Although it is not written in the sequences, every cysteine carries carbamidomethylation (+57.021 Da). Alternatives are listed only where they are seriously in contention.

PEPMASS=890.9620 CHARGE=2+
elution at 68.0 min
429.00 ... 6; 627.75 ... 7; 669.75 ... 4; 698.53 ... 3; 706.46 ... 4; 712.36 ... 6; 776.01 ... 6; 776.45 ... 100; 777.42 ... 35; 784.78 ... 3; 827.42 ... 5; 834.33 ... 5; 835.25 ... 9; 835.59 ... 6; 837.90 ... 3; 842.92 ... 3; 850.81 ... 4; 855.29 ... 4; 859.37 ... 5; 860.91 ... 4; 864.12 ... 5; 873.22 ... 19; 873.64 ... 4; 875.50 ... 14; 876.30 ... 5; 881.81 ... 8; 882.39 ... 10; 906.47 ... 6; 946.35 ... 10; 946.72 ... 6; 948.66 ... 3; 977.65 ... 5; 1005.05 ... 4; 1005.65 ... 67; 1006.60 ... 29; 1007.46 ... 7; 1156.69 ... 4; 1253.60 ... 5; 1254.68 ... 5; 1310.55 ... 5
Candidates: {"IVEEGPPIAVPQQTM[Oxidation]R": "confident"}
Modifications: oxidation on M15
Share of listed intensity explained: 67%
Protein's organism: Prymnesium parvum
Observed mass: 1779.909 Da
Order taken from the database: I1-E4, P7-I8, P11-R16
Identified fragments: 776.45 -> y6; 777.42 -> y6 isotope; 835.25 -> b8; 875.50 -> y7; 876.30 -> y7 isotope; 906.47 -> b9; 946.35 -> y8; 1005.65 -> b10; 1006.60 -> b10 isotope; 1156.69 -> y10; 1253.60 -> y11; 1254.68 -> y11 isotope; 1310.55 -> y12

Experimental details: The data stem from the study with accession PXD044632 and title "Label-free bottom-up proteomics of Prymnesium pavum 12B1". The material is from Prymnesium parvum. Sample conditions: strain: 12B1; material: lyophilized cell pellet; extract: tryptic peptides (urea/SDS lysate). Proteins were subjected to digestion with trypsin. The fragmentation method was CID, and the measurements were made on Orbitrap Fusion. Fragment tolerance: 0.5 m/z.